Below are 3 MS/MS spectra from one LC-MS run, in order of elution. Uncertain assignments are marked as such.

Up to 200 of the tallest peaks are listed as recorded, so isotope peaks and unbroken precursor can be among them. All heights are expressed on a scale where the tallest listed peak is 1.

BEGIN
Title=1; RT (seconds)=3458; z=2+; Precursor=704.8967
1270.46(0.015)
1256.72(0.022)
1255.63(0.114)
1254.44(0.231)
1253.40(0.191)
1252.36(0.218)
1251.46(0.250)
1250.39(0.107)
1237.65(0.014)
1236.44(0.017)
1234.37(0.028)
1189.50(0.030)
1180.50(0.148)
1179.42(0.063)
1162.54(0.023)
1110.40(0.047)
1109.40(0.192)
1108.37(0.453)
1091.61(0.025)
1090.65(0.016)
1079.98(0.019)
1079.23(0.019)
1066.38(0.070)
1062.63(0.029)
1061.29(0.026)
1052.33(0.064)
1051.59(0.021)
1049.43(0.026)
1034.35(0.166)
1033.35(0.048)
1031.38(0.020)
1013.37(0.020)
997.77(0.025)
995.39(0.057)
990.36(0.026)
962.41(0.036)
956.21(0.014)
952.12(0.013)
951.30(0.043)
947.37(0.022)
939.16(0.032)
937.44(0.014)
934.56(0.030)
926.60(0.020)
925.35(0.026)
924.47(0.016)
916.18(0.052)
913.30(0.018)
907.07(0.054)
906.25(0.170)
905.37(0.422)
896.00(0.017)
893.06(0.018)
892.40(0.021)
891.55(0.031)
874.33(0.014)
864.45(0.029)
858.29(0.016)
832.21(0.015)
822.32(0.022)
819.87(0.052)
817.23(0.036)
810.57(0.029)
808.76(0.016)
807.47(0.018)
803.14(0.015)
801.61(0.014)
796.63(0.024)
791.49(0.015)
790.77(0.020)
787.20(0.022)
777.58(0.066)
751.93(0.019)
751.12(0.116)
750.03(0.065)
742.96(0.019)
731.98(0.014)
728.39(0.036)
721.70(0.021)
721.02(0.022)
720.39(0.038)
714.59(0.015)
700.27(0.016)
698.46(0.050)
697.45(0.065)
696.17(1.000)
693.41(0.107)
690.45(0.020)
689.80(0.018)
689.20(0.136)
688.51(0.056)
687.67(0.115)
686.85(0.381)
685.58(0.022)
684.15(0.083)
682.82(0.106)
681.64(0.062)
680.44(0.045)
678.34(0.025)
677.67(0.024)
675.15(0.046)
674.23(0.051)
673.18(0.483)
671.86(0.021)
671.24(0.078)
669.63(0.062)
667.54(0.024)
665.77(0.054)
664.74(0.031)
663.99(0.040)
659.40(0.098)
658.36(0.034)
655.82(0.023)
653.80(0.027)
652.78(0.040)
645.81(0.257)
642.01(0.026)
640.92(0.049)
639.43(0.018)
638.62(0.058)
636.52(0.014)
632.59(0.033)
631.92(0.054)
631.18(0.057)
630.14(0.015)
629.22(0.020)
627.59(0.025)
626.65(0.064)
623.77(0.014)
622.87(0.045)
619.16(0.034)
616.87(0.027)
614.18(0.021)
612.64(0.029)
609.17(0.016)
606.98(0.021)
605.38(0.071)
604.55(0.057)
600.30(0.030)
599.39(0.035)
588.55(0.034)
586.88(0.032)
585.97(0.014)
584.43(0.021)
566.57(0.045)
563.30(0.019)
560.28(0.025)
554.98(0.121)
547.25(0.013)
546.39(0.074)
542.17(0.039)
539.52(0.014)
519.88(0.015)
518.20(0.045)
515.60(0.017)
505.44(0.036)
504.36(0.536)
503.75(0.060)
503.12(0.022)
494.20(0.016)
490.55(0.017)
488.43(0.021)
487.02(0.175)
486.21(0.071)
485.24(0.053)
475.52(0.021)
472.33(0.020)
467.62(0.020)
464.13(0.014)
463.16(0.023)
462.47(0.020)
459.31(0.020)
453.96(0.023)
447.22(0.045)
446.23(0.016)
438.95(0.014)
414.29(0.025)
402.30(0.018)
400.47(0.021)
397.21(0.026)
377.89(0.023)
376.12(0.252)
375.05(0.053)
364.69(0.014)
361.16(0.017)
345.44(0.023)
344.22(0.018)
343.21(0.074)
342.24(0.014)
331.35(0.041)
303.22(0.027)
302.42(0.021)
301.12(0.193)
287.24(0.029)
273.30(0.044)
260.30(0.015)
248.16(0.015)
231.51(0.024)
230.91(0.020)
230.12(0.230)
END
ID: (tmt)-APSFGTDQK(tmt) (confidence 0.80)
Measured neutral mass: 1407.779 Da
Ions assigned:
* 301.12 = b1
* 376.12 = y1
* 485.24 = b3
* 504.36 = y2
* 505.44 = y2 isotope
* 554.98 = y8++
* 619.16 = y3
* 671.24 = b5-H2O
* 689.20 = b5
* 696.17 = p-H2O++
* 720.39 = y4
* 905.37 = b7
* 906.25 = b7 isotope
* 1033.35 = b8
* 1108.37 = y8
* 1109.40 = y8 isotope

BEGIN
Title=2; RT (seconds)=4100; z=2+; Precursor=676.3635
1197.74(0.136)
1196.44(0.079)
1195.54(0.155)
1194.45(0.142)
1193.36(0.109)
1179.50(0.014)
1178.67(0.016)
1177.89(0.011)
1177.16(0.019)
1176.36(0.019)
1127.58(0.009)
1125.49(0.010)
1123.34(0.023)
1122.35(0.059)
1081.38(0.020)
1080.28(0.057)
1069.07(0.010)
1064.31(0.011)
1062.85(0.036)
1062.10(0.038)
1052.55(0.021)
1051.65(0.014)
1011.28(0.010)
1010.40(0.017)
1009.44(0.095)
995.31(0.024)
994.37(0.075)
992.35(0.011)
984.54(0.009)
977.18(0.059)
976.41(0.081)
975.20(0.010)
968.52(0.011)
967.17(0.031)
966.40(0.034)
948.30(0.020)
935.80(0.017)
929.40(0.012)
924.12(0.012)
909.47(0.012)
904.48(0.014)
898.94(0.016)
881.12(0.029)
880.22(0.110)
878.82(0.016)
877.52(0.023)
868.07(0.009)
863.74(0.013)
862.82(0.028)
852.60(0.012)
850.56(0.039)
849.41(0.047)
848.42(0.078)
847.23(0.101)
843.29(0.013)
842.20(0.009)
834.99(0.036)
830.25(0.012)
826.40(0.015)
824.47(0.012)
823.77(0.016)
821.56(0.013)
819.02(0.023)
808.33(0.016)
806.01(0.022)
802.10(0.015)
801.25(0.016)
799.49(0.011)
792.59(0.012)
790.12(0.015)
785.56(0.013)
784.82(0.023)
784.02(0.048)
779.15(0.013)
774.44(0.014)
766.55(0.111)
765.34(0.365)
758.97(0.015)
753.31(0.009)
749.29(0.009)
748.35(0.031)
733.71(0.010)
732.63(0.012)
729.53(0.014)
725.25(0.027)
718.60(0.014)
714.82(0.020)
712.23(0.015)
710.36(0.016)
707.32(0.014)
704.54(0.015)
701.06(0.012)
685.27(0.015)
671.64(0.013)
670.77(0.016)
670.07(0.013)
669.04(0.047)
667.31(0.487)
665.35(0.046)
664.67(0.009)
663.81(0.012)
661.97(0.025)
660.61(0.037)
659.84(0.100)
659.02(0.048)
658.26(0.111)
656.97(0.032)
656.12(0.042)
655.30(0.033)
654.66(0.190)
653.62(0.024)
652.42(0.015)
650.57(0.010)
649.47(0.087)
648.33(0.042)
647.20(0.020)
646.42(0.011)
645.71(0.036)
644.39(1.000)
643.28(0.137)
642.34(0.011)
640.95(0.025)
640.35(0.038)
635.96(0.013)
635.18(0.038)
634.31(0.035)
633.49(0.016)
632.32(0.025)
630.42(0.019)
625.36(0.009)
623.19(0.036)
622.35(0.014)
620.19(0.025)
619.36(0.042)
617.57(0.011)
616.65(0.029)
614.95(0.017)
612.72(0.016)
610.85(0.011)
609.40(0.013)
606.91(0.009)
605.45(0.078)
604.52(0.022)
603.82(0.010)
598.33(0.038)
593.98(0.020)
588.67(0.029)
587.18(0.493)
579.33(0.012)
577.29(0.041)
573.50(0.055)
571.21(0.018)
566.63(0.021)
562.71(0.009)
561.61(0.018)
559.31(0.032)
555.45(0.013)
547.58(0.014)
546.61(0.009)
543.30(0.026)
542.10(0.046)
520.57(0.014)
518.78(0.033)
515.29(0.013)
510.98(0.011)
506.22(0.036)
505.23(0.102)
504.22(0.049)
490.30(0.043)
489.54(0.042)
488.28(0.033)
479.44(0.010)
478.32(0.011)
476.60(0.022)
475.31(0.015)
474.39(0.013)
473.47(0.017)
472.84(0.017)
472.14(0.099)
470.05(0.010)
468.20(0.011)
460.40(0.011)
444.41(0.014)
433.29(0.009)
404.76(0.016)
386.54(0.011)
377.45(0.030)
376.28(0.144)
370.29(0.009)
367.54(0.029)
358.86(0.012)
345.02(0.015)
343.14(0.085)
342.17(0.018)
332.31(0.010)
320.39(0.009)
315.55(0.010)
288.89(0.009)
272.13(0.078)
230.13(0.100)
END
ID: (tmt)-LEDMEEK(tmt) (confidence 0.75)
Measured neutral mass: 1350.712 Da
Ions assigned:
* 343.14 = b1
* 376.28 = y1
* 377.45 = y1 isotope
* 472.14 = b2
* 488.28 = y2-NH3
* 505.23 = y2
* 506.22 = y2 isotope
* 559.31 = a3
* 587.18 = b3
* 634.31 = y3
* 667.31 = p-H2O++
* 765.34 = y4
* 847.23 = b5
* 880.22 = y5
* 881.12 = y5 isotope
* 976.41 = b6
* 1009.44 = y6
* 1010.40 = y6 isotope

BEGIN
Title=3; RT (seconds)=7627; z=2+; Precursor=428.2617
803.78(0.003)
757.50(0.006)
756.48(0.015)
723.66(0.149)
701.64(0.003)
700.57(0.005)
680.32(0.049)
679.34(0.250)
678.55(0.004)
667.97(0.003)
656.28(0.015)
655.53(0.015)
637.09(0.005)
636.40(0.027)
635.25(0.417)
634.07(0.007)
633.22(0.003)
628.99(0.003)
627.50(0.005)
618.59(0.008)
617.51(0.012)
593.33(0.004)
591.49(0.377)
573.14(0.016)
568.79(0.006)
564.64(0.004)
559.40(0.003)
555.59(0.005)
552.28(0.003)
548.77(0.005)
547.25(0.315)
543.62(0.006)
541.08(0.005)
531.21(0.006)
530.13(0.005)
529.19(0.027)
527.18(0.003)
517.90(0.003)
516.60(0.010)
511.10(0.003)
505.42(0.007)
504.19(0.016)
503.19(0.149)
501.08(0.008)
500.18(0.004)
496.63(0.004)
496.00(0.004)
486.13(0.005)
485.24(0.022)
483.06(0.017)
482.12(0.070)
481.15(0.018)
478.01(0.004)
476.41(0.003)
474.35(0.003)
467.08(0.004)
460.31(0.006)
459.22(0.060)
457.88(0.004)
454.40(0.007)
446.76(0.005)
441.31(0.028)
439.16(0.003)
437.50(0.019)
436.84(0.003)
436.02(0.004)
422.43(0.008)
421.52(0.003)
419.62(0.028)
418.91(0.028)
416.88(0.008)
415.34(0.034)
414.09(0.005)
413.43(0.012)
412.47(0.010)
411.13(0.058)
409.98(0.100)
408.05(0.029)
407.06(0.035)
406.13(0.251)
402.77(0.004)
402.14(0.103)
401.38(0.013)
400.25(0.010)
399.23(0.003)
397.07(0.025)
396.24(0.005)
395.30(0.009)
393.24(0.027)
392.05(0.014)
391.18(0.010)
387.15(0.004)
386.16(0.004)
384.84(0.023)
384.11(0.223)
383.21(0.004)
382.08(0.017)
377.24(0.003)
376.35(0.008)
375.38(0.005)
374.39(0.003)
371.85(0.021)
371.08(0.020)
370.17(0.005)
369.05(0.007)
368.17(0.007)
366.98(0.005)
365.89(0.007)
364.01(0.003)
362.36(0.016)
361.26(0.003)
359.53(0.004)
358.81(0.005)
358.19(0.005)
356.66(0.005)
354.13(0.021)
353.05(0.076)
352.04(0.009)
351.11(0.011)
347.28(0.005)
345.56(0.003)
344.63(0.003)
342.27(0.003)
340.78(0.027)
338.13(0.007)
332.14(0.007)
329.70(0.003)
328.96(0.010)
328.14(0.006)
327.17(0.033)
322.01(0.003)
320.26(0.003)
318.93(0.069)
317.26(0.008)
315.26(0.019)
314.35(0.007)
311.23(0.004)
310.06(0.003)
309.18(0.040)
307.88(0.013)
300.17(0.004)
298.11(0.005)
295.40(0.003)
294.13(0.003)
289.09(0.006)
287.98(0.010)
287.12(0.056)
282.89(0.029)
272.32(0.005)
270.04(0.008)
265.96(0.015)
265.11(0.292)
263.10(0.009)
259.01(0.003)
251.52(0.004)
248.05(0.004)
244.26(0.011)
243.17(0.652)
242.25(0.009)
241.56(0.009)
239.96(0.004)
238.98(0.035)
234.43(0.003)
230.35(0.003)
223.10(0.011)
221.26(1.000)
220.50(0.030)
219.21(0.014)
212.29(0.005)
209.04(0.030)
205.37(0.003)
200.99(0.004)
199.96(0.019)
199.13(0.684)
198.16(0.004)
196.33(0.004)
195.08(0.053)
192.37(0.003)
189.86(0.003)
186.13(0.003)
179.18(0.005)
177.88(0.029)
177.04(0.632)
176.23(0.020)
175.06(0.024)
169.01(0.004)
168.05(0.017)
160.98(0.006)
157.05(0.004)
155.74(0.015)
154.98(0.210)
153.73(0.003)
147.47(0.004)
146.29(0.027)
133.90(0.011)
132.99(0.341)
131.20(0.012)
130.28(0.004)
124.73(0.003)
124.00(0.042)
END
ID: unknown
Measured neutral mass: 854.509 Da

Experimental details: The study covers Homo sapiens and Mus musculus. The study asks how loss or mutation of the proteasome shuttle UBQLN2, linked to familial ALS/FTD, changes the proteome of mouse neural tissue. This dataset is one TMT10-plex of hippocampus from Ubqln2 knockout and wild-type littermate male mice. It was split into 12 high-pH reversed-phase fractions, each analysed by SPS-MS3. Recorded for this sample: material: hippocampus; tmt channels: Ubqln2 knockout and wild type littermates mixed; method: TMT10-plex SPS-MS3, Orbitrap Fusion; fraction: 8. Proteins were subjected to digestion with trypsin. The data were collected using CID fragmentation. Fragment masses are of low resolution, good to about 0.5 m/z.